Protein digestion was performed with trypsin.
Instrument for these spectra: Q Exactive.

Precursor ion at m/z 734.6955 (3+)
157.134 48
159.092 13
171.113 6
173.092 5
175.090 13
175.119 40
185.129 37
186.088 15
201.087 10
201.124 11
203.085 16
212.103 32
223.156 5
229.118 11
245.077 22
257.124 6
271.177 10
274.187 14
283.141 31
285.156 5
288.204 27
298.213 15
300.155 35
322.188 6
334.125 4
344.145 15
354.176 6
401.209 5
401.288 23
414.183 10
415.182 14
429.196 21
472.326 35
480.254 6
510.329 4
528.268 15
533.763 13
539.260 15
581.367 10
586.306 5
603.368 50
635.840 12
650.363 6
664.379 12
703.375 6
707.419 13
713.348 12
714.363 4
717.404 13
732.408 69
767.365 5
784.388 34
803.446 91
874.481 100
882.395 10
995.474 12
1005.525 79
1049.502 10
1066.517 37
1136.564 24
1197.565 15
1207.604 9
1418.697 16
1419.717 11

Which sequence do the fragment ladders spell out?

The precursor at m/z 734.6955, charge 3+, has a neutral mass of 2201.065 Da.

Start at 19.018 (water plus a proton) and follow the y series from the C-terminus:
y1 175.119: +156.101 = R
y2 288.204: +113.085 = L/I
y3 401.288: +113.084 = L/I
y4 472.326: +71.038 = A
y5 603.368: +131.042 = M
y6 732.408: +129.040 = E
y7 803.446: +71.038 = A
y8 874.481: +71.035 = A
y9 1005.525: +131.044 = M
y10 1136.564: +131.039 = M
y11 1207.604: +71.040 = A
y13 1418.697: +211.093 = a mass that would fit N + P
Subtract the last y ion from the whole peptide (MH+): 783.37 = a gap, left open

Start at 1.007 (a proton) and follow the b series from the N-terminus:
b2 185.129: +184.122 = a mass that would fit A + L/I
b3 300.155: +115.026 = D
b4 429.196: +129.041 = E
b5 528.268: +99.072 = V
b7 713.348: +185.080 = a mass that would fit A + N, or G + Q
b8 784.388: +71.040 = A
b10 995.474: +211.086 = a mass that would fit N + P
b11 1066.517: +71.043 = A
b12 1197.565: +131.048 = M

Reading, N- to C-terminus: [gap 184.122]DEV[gap 185.080]A[gap 211.086]AMMAAEMALLR (unresolved stretches are given as masses). Any L could be I.

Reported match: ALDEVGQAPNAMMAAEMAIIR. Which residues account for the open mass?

184.122: AL, 184.121 by calculation
185.080: GQ, 185.080 by calculation
211.086: PN, 211.096 by calculation
The peptide's calculated mass is 2201.064 Da.

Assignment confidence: 99%
Labelled peaks:
| m/z | ion |
|---|---|
| 157.134 | a2 |
| 173.092 | internal AE-CO |
| 175.090 | internal AM-CO |
| 175.119 | y1 |
| 185.129 | b2 |
| 186.088 | internal GQ |
| 201.087 | internal AE |
| 201.124 | internal LD-CO |
| 203.085 | internal AM |
| 212.103 | internal PN |
| 229.118 | internal LD |
| 245.077 | internal DE |
| 257.124 | internal GQA |
| 271.177 | y2-NH3 |
| 283.141 | internal APN |
| 285.156 | internal VGQ |
| 288.204 | y2 |
| 298.213 | internal AII |
| 300.155 | b3 |
| 334.125 | internal AMM |
| 344.145 | internal DEV |
| 354.176 | internal GQAP |
| 401.288 | y3 |
| 414.183 | internal PNAM |
| 429.196 | b4 |
| 472.326 | y4 |
| 528.268 | b5 |
| 603.368 | y5 |
| 713.348 | b7 |
| 732.408 | y6 |
| 767.365 | b8-NH3 |
| 784.388 | b8 |
| 803.446 | y7 |
| 874.481 | y8 |
| 995.474 | b10 |
| 1005.525 | y9 |
| 1049.502 | b11-NH3 |
| 1066.517 | b11 |
| 1136.564 | y10 |
| 1197.565 | b12 |
| 1207.604 | y11 |
| 1418.697 | y13 |